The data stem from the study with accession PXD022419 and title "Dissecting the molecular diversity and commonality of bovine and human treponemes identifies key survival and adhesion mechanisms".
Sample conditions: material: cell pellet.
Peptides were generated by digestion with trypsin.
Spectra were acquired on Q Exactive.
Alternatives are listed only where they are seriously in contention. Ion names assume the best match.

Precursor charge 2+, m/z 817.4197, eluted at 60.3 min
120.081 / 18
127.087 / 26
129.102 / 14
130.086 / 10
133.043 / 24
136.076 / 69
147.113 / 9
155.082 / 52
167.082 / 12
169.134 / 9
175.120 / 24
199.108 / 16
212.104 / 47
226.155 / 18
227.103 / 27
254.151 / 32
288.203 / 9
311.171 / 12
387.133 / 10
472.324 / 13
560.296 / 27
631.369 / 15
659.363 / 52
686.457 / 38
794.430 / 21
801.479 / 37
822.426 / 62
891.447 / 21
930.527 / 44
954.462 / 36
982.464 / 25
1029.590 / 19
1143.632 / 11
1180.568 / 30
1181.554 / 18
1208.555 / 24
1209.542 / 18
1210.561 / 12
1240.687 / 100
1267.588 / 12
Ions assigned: y1 +K (147.113), y11 (1267.588), b2 +GP (155.082), b3 +V (254.151), y1-H2O (129.102), y1-NH3 (130.086), a2 (127.087), a3 (226.155), imm F (120.081)
Best hit: GPVITDNGNFIMDIK, 90%
Formula: C72H116N18O23S
Bond coverage: 4 of 14
Protein match: Ribose-5-phosphate isomerase A (rpiA, A0AA87TEU0)
Observed mass: 1632.825 Da
Order not shown by the fragments: G1-P2, T5-I14
Apparently also in the isolation window: RFQQVYC(+57.02)PEPNVEDTIAILR/3 at m/z 816.75, with y1 (175.120), y2 (288.203), y4 (472.324), b4 (560.296), b5 (659.363), y6 (686.457), y7 (801.479), b6 (822.426), y8 (930.527), y9 (1029.590), y10 (1143.632), b9 (1208.555), y11 (1240.687)